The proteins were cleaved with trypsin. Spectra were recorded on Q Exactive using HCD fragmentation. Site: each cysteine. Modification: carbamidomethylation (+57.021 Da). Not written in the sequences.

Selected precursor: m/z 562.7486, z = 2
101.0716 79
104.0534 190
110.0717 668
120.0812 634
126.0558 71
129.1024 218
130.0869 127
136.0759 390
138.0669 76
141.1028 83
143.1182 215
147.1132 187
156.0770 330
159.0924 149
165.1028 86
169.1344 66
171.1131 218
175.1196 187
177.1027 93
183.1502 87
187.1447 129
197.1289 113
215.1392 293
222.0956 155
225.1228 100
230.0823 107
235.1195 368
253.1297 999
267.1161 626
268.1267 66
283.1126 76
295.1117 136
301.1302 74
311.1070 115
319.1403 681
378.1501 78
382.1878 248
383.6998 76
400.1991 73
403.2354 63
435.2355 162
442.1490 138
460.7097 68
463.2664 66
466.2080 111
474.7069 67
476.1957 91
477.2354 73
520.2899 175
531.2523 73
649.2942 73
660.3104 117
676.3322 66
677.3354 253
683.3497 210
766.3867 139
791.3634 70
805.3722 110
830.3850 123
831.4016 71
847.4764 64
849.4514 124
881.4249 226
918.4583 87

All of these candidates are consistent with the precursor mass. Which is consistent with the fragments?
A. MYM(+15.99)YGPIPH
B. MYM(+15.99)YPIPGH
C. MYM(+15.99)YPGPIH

A
Ion matches (b and y): 8 for A, 6 for B and 6 for C.

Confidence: 98%
Identified fragments: 253.1297 (y2) | 110.0717 (imm H) | 267.1161 (a2) | 136.0759 (imm Y) | 235.1195 (y2-H2O) | 156.0770 (y1) | 683.3497 (y6) | 104.0534 (imm M) | 520.2899 (y5) | 766.3867 (y7-CH4SO) | 442.1490 (b3) | 295.1117 (b2) | 830.3850 (y7) | 378.1501 (b3-CH4SO) | 138.0669 (y1-H2O) | 463.2664 (y4)